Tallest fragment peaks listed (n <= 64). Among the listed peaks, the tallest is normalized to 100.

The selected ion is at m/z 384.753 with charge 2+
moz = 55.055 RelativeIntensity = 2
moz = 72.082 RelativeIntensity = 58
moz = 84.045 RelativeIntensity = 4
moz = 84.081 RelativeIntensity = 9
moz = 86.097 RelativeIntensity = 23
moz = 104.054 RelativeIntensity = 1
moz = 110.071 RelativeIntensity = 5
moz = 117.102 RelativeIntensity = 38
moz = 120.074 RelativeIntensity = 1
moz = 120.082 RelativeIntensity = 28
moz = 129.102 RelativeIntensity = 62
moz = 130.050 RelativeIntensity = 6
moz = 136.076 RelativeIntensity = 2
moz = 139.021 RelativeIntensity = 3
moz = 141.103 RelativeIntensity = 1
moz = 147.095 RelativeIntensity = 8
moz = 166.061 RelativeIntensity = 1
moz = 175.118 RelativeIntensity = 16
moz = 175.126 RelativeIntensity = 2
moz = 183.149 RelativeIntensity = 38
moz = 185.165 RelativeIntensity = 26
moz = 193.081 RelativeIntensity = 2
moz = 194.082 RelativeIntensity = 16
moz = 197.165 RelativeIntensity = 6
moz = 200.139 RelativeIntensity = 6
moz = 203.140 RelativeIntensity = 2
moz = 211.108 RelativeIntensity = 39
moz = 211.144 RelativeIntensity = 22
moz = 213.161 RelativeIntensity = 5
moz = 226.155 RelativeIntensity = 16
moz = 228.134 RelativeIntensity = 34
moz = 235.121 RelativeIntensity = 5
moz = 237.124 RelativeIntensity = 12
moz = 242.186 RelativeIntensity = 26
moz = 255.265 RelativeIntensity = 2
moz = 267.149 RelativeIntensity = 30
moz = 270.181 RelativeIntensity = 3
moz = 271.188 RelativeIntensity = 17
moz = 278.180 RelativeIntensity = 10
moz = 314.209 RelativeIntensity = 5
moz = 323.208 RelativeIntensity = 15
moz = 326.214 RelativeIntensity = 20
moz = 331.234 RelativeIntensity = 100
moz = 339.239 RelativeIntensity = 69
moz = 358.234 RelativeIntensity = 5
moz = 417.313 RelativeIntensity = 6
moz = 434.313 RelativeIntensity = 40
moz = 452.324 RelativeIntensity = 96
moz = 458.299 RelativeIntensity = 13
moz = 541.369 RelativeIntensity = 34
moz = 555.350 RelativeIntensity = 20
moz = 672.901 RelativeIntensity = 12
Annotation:
- Imm-V, 72.082
- Imm-Q-NH3, 84.045
- Imm-K-NH3, 84.081
- Imm-L/I, 86.097
- a2, 200.139
- y2, 203.140
- b2-NH3, 211.108
- b2, 228.134
- y5²⁺, 271.188
- y3-NH3, 314.209
- y3, 331.234
- int. PIK, 339.239
- int. PIKL, 452.324
- y5, 541.369
Sequences that fit:
1. VQPIKLA (confidence 0.70)

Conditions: This sample is of Mus musculus origin. The sample: strain: CBB6F1; material: mandible (dentary); genotype: wild type; treatment: post-mortem at 21 °C; time: 24 h post-mortem. Proteins were cut into peptides with trypsin. The mass spectrometer used for acquisition was Q Exactive.